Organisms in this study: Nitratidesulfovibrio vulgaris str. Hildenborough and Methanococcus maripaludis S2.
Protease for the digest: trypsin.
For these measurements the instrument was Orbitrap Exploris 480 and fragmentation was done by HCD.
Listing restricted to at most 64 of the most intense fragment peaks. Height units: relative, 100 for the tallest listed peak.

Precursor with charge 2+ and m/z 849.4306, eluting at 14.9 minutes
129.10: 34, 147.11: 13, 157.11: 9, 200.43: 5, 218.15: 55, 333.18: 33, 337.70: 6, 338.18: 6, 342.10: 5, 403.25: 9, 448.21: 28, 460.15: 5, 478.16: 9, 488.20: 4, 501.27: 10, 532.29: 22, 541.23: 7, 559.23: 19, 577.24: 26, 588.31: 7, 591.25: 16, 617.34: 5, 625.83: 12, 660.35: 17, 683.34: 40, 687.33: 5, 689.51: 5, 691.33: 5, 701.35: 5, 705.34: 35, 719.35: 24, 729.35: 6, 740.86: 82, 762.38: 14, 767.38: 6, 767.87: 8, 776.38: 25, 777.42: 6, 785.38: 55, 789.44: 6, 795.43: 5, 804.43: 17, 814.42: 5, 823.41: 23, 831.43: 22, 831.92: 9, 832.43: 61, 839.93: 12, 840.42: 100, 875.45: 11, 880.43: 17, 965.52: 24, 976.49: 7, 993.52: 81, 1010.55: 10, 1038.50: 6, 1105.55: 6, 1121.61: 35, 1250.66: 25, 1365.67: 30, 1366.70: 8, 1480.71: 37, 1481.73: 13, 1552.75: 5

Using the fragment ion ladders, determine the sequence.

Charge 2+ and m/z 849.4306 put the neutral mass of the precursor at 1696.847 Da.

From the C-terminus, the y series, with water plus one proton (19.018) as its origin:
y1 147.11: +128.09 = K
y2 218.15: +71.04 = A
y3 333.18: +115.03 = D
y4 448.21: +115.03 = D
y5 577.24: +129.03 = E
y6 705.34: +128.10 = K
y8 875.45: +170.11 = maybe A + V, or G + L/I; order not shown
y9 1038.50: +163.05 = Y
Intact peptide (MH+) less the final y ion: 659.35 = a stretch that the mass alone does not identify

b fragments, read from the N-terminus, starting with one proton (1.007):
b(n) 403.25: +402.24 = a stretch that the mass alone does not identify
b(n) 532.29: +129.04 = E
b(n) 660.35: +128.06 = Q
b(n) 823.41: +163.06 = Y
b(n) 880.43: +57.02 = G
b(n) 993.52: +113.09 = L/I
b(n) 1121.61: +128.09 = K
b(n) 1250.66: +129.05 = E
b(n) 1365.67: +115.01 = D
b(n) 1480.71: +115.04 = D
The gap from the last b ion to the whole peptide (MH+, less water) is 199.13, which corresponds to maybe A + K; order not shown

Reading, N- to C-terminus: {402.24}EQYGLKEDDAK (unresolved stretches are given as masses). Mass does not tell L from I, so L stands for either.

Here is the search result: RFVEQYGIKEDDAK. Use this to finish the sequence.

The gap of 402.24 is RFV, calculated 402.238.
Total: 1696.842 Da calculated, 1696.847 Da from the precursor.

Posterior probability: 0.99
Ion assignments: y1 147.11 | y2 218.15 | y3 333.18 | y4 448.21 | y5 577.24 | y6 705.34 | y8 875.45 | y9 1038.50 | b3 403.25 | b4 532.29 | b5 660.35 | b6 823.41 | b7 880.43 | b8 993.52 | b9 1121.61 | b10 1250.66 | b10²⁺ 625.83 | b11 1365.67 | b11²⁺ 683.34 | b12 1480.71 | b12²⁺ 740.86 | b13²⁺ 776.38 | y1-H2O 129.10 | y5-H2O 559.23 | y6-H2O 687.33 | y13-H2O²⁺ 762.38 | b8-NH3 976.49 | b13-H2O²⁺ 767.38 | b13-NH3²⁺ 767.87 | a8 965.52 | precursor-H2O²⁺ 840.42 | int(KEDD) 488.20